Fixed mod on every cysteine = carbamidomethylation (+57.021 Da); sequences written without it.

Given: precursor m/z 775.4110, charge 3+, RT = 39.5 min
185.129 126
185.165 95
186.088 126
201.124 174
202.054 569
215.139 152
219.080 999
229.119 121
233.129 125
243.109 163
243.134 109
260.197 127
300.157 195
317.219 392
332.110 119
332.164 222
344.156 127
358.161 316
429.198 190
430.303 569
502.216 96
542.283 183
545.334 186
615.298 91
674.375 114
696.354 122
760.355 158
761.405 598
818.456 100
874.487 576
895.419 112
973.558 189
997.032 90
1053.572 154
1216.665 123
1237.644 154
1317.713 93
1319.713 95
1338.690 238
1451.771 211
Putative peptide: unidentified
Measured neutral mass: 2323.211 Da

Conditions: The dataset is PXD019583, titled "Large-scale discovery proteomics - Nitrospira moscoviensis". Sample origin: Nitrospira moscoviensis. The proteins were cleaved with trypsin. What were the spectra measured on? Q Exactive.